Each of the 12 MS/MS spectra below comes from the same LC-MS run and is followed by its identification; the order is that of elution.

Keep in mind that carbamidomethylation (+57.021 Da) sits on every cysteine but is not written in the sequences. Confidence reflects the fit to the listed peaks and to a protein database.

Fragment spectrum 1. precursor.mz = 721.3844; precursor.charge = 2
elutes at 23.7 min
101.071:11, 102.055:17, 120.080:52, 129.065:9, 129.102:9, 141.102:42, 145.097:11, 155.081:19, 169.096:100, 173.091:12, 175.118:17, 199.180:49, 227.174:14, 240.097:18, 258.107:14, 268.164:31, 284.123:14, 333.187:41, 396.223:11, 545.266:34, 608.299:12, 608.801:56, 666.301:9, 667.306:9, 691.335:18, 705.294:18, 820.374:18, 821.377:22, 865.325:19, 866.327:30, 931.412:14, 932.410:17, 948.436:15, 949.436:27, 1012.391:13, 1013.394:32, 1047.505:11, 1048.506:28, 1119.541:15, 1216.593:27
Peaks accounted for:
- y6+, 691.335
- y7+, 820.374
- y8+, 948.436
- y9+, 1047.505
- y11++, 608.299
- b2+, 227.174
- y1-H2O+, 129.102
- y8-NH3+, 931.412
- a2+, 199.180
- Q immonium, 101.071
- E immonium, 102.055
Possible sequences:
1) IIPAVQESQNNTK (confidence 90%)
Mods: none | Monoisotopic mass: 1440.7573 Da | Protein match: MHD domain-containing protein (AP2mu, B7FSB1) | Location: 281-293 | Organism: Phaeodactylum tricornutum | Order taken from the database: P3-A4, S8-K13

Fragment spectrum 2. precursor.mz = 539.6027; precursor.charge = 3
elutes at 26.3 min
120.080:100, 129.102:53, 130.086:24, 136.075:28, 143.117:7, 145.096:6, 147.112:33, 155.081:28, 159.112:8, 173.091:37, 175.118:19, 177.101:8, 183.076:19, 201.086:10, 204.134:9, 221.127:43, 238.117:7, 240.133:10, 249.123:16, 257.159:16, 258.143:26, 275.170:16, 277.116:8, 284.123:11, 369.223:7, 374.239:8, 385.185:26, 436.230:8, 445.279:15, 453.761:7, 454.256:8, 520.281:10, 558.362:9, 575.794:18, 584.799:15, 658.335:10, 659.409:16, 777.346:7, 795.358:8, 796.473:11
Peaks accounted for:
- y1+, 147.112
- y2+, 275.170
- y3+, 374.239
- y4+, 445.279
- y5+, 558.362
- y6+, 659.409
- y7+, 796.473
- y9++, 520.281
- y10++, 584.799
- y11++, 658.335
- b2+, 201.086
- y1-H2O+, 129.102
- y1-NH3+, 130.086
- y2-H2O+, 257.159
- y2-NH3+, 258.143
- y8-H2O++, 453.761
- y8-NH3++, 454.256
- y10-H2O++, 575.794
- b2-H2O+, 183.076
- b3-H2O+, 284.123
- a2+, 173.091
- int. TF-CO, 221.127
- int. TF, 249.123
- int. FE, 277.116
- F immonium, 120.080
Possible sequences:
1) EATFEDQHTIAVQK (confidence 99%)
Mods: none | Monoisotopic mass: 1615.7842 Da | Protein match: Cytochrome c oxidase subunit 3 (cox3, F1DGM5) | Location: 74-87 | Organism: Phaeodactylum tricornutum | Order taken from the database: E1-A2, D6-Q7

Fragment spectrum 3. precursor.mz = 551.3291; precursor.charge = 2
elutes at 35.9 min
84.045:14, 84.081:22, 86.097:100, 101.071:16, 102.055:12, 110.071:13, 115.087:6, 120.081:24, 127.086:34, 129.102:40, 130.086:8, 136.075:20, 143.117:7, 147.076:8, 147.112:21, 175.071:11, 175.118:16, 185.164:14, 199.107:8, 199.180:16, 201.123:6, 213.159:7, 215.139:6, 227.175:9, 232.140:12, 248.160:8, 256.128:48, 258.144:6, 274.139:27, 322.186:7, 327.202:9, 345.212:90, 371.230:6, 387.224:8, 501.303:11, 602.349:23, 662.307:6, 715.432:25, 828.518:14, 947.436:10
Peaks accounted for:
- y1+, 147.112
- y2+, 248.160
- y3+, 345.212
- y5+, 501.303
- y6+, 602.349
- y7+, 715.432
- y8+, 828.518
- b2+, 175.071
- b3+, 274.139
- b4+, 387.224
- y1-H2O+, 129.102
- y1-NH3+, 130.086
- y3-H2O+, 327.202
- b3-H2O+, 256.128
- a2+, 147.076
- int. VI-CO, 185.164
- int. PT, 199.107
- int. II-CO, 199.180
- int. VI, 213.159
- int. IT, 215.139
- int. II, 227.175
- int. TGV, 258.144
- int. ITGV, 371.230
- K-NH3 immonium, 84.081
- L/I immonium, 86.097
Possible sequences:
1) SSVIITGVPTK (confidence 99%)
Mods: none | Monoisotopic mass: 1100.6441 Da | Protein match: Uncharacterized protein (PTTT1_LOCUS19567, A0A8J9SKN0) | Location: 1-11 | Organism: Phaeodactylum tricornutum | Order taken from the database: G7-V8

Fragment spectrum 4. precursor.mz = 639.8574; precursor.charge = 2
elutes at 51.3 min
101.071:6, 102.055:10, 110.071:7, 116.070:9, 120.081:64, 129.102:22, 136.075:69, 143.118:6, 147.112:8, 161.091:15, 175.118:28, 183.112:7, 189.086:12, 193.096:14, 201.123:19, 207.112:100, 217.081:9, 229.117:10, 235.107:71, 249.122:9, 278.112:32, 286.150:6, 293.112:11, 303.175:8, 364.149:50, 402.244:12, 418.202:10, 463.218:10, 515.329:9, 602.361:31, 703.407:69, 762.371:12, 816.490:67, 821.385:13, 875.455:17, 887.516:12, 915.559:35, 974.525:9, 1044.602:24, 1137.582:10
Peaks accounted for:
- y1+, 175.118
- y2+, 303.175
- y3+, 402.244
- y4+, 515.329
- y5+, 602.361
- y6+, 703.407
- y7+, 816.490
- y8+, 915.559
- y9+, 1044.602
- b2+, 235.107
- b3+, 364.149
- b4+, 463.218
- y2-NH3+, 286.150
- a2+, 207.112
- int. TS-CO, 161.091
- int. SI-H2O, 183.112
- int. TS, 189.086
- int. SI, 201.123
- int. EV, 229.117
- int. YE, 293.112
- Q immonium, 101.071
- E immonium, 102.055
- Y immonium, 136.075
Possible sequences:
1) AYEVLTSIVQR (confidence 99%)
Mods: none | Monoisotopic mass: 1277.6980 Da | Protein match: J domain-containing protein (PTTT1_LOCUS54256, A0A8J9XAK7) | Location: 121-131 | Organism: Phaeodactylum tricornutum | Order taken from the database: A1-Y2

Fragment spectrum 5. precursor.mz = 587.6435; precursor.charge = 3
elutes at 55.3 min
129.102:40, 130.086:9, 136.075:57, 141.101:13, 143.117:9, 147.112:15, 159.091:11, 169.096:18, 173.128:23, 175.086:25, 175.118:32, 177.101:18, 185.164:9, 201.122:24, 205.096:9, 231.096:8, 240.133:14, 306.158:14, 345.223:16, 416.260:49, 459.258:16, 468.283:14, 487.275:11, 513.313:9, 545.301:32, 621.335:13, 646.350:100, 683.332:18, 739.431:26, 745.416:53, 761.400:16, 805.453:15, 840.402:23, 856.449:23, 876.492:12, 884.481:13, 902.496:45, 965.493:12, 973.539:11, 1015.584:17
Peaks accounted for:
- y1+, 147.112
- y7+, 761.400
- y9+, 965.493
- b6+, 683.332
- y1-H2O+, 129.102
- y1-NH3+, 130.086
- a2+, 201.122
Possible sequences:
1) DLKPDNIGFDSEGILK (confidence 90%)
Mods: none | Monoisotopic mass: 1759.8992 Da | Protein match: Protein kinase domain-containing protein (PHATRDRAFT_16036, B7GAY7) | Location: 21-36 | Organism: Phaeodactylum tricornutum | Order taken from the database: D1-N6, G8-F9, D10-L15

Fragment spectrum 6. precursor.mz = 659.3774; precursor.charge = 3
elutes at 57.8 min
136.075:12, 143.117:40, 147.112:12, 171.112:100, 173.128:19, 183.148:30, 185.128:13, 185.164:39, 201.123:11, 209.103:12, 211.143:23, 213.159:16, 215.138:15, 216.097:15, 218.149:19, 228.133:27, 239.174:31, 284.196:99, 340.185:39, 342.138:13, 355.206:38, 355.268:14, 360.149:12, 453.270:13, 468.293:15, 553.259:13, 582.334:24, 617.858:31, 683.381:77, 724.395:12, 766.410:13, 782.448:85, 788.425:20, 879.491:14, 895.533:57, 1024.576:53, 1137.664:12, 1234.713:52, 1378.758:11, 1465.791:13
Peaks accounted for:
- y1+, 147.112
- y2+, 218.149
- y3+, 355.206
- y4+, 468.293
- y5+, 582.334
- y6+, 683.381
- y7+, 782.448
- y8+, 895.533
- y9+, 1024.576
- y10+, 1137.664
- y11+, 1234.713
- y11++, 617.858
- y13+, 1378.758
- y14+, 1465.791
- b2+, 171.112
- b3+, 284.196
- y2-NH3+, 201.123
- y15-H2O++, 788.425
- b8-H2O+, 724.395
- a2+, 143.117
- int. PL-CO, 183.148
- int. AL, 185.128
- int. LV-CO, 185.164
- int. HA, 209.103
- int. PL, 211.143
- int. LV, 213.159
- int. QS, 216.097
- int. VQ, 228.133
- int. PLE, 340.185
- int. QSGS, 360.149
- int. PLEI, 453.270
Possible sequences:
1) VALVQSGSPLEIVTNLHAK (confidence 99%)
Mods: none | Monoisotopic mass: 1975.1102 Da | Protein match: Uncharacterized protein (PTTT1_LOCUS34324, A0A8J9T9V5) | Location: 45-63 | Organism: Phaeodactylum tricornutum | Order taken from the database: V1-A2, V4-Q5, G7-S8

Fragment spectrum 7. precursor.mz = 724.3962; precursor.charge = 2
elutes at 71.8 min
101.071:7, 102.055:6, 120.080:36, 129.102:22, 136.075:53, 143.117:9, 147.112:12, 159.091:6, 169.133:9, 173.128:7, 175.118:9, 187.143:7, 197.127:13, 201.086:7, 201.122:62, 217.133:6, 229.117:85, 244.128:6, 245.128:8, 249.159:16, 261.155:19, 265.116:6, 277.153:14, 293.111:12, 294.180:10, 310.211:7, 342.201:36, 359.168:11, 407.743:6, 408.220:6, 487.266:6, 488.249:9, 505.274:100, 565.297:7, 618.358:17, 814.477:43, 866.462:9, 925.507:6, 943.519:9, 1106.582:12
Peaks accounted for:
- y1+, 147.112
- y2+, 261.155
- y3+, 408.220
- y4+, 505.274
- y5+, 618.358
- y7+, 814.477
- y7++, 407.743
- y9+, 1106.582
- b2+, 229.117
- b3+, 342.201
- y1-H2O+, 129.102
- y2-NH3+, 244.128
- y4-H2O+, 487.266
- y4-NH3+, 488.249
- b8-H2O+, 925.507
- a2+, 201.122
- int. PV-CO, 169.133
- int. PV, 197.127
- int. PF-CO, 217.133
- int. PF, 245.128
- int. LY-CO, 249.159
- int. YE-CO, 265.116
- int. LY, 277.153
- int. YE, 293.111
- int. PVL, 310.211
- int. PFN, 359.168
- E immonium, 102.055
- F immonium, 120.080
- Y immonium, 136.075
Possible sequences:
1) DLLYEPVLPFNK (confidence 99%)
Mods: none | Monoisotopic mass: 1446.7759 Da | Protein match: 3-beta hydroxysteroid dehydrogenase/isomerase domain-containing protein (PTTT1_LOCUS23443, A0A8J9X4Z7) | Location: 347-358 | Organism: Phaeodactylum tricornutum | Order taken from the database: D1-L2, Y4-E5, P6-V7

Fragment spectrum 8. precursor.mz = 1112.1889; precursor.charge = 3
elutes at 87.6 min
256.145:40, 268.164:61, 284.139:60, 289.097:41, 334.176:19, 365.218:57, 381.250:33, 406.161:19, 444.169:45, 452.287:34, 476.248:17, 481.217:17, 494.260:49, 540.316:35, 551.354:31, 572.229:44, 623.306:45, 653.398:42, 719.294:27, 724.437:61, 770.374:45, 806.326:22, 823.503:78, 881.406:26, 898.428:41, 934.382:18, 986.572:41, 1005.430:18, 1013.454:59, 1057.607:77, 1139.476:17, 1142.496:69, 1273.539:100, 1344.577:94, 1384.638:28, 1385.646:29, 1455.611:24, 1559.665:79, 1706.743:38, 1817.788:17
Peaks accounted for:
- y3+, 365.218
- y4+, 494.260
- y5+, 623.306
- y6+, 770.374
- y7+, 898.428
- y8+, 1013.454
- y9+, 1142.496
- y10+, 1273.539
- y11+, 1344.577
- y13+, 1559.665
- y14+, 1706.743
- y18++, 1139.476
- b6+, 540.316
- b7+, 653.398
- b8+, 724.437
- b9+, 823.503
- b10+, 986.572
- b11+, 1057.607
- y4-H2O+, 476.248
- y7-NH3+, 881.406
- y12-NH3+, 1455.611
- y15-NH3+, 1817.788
- int. PW-CO, 256.145
- int. PAV, 268.164
- int. PW, 284.139
- int. CQ, 289.097
- int. AVY, 334.176
- int. PAVI, 381.250
- int. FEE, 406.161
- int. PWC, 444.169
- int. PAVIA, 452.287
- int. PAVIAV, 551.354
- int. PWCQ, 572.229
- int. PWCQF, 719.294
- int. PWCQFS, 806.326
Possible sequences:
1) SGKPAVIAVYAPWCQFSQAMEDQFEEFAK (confidence 99%)
Mods: only the fixed ones | Monoisotopic mass: 3333.5475 Da | Protein match: Thioredoxin domain-containing protein (PTTT1_LOCUS42980, A0A8J9TVJ6) | Location: 36-64 | Organism: Phaeodactylum tricornutum | Order taken from the database: S1-V6, P12-Q15, S17-Q18, F27-K29

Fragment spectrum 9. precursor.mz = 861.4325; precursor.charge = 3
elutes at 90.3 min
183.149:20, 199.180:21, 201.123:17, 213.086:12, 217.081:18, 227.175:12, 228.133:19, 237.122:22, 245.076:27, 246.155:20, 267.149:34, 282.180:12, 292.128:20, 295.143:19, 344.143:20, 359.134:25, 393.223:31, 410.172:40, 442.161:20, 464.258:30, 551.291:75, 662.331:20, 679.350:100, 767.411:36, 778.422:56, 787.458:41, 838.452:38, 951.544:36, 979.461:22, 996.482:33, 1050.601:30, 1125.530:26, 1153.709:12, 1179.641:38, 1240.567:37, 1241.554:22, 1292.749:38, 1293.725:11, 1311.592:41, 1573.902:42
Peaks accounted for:
- y6+, 767.411
- y7+, 838.452
- y8+, 951.544
- y9+, 1050.601
- y10+, 1179.641
- y11+, 1292.749
- y14+, 1573.902
- y14++, 787.458
- b3+, 359.134
- int. PAL, 282.180
Possible sequences:
1) DGWTEYQEPALLEVLAHELNVR (confidence 90%)
Mods: none | Monoisotopic mass: 2581.2813 Da | Protein match: aspartyl aminopeptidase (PHATRDRAFT_20708, B7G0S9) | Location: 242-263 | Organism: Phaeodactylum tricornutum | Order taken from the database: D1-W3, T4-E8, P9-L11, H17-R22

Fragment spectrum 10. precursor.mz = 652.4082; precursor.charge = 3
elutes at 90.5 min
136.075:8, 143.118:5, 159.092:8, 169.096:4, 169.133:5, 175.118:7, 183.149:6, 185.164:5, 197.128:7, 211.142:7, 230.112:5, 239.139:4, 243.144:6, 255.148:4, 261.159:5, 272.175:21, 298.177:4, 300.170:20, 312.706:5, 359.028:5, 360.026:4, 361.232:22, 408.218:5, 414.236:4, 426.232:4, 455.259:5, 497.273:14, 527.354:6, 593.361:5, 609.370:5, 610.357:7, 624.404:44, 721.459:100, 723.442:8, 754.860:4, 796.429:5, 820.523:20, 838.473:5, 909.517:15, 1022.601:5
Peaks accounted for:
- y5+, 527.354
- y6+, 624.404
- y6++, 312.706
- y7+, 721.459
- y7++, 361.232
- y8+, 820.523
- y14++, 723.442
- b2+, 300.170
- b5+, 609.370
- b7+, 838.473
- b8+, 909.517
- b9+, 1022.601
- a2+, 272.175
- int. PV-CO, 169.133
- int. LP-CO, 183.149
- int. PV, 197.128
- int. LP, 211.142
- int. TQ, 230.112
- int. PVT, 298.177
- int. TQAL, 414.236
- int. PVTQ, 426.232
- int. PVTQA, 497.273
- int. PVTQAL, 610.357
- W immonium, 159.092
Possible sequences:
1) WLLPVTQALIVPPPLLGK (confidence 99%)
Mods: none | Monoisotopic mass: 1954.2019 Da | Protein match: Uncharacterized protein (PTTT1_LOCUS37313, A0A8J9SBJ8) | Location: 237-254 | Organism: Phaeodactylum tricornutum | Order taken from the database: W1-L2, L3-P4, T6-Q7, P14-K18

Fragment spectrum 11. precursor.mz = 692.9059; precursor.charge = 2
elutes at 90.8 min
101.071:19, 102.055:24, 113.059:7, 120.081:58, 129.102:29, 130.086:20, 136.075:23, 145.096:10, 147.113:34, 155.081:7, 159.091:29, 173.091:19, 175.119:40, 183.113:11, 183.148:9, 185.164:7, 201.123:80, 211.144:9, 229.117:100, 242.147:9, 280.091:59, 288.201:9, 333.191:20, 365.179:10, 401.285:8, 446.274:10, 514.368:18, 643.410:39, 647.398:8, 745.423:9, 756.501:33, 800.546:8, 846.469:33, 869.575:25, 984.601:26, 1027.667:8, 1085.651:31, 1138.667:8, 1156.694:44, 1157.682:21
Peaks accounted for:
- y1+, 175.119
- y2+, 288.201
- y3+, 401.285
- y4+, 514.368
- y5+, 643.410
- y6+, 756.501
- y7+, 869.575
- y8+, 984.601
- y9+, 1085.651
- y10+, 1156.694
- b2+, 229.117
- y10-H2O+, 1138.667
- a2+, 201.123
- int. AT-CO, 145.096
- int. AT-H2O, 155.081
- int. AT, 173.091
- E immonium, 102.055
Possible sequences:
1) VEATDLLELILR (confidence 99%)
Mods: none | Monoisotopic mass: 1383.7973 Da | Protein match: C2 DOCK-type domain-containing protein (PHATR_44084, B5Y5A7) | Location: 2552-2563 | Organism: Phaeodactylum tricornutum | Order taken from the database: V1-E2

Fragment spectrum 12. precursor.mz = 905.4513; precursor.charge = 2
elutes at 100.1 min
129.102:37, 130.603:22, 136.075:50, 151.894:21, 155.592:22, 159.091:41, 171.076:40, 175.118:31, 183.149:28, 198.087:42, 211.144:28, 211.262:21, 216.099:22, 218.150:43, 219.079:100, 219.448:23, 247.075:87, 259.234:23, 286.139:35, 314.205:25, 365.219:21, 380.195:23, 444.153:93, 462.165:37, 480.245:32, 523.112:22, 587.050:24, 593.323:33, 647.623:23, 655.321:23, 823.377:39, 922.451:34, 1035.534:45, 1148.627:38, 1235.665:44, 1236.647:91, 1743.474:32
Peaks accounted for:
- y2+, 218.150
- y4+, 480.245
- y5+, 593.323
- y7+, 823.377
- y8+, 922.451
- y9+, 1035.534
- y10+, 1148.627
- b2+, 247.075
- b4+, 462.165
- y1-H2O+, 129.102
- b4-H2O+, 444.153
- a2+, 219.079
- int. QS-H2O, 198.087
- int. QS, 216.099
- int. ISL, 314.205
Possible sequences:
1) DMQSISLLVDDLFDAK (confidence 99%)
Mods: none | Monoisotopic mass: 1808.8866 Da | Protein match: VWFA domain-containing protein (PHATRDRAFT_54892, B7G6X2) | Location: 452-467 | Organism: Phaeodactylum tricornutum | Order taken from the database: D1-M2, Q3-S4, I5-S6, F13-D14, A15-K16

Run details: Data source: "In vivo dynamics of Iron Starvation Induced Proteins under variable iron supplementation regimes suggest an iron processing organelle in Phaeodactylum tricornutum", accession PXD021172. Sample origin: Phaeodactylum tricornutum. Sample conditions: material: cells. Proteolysis: trypsin. Instrument = Q Exactive Plus.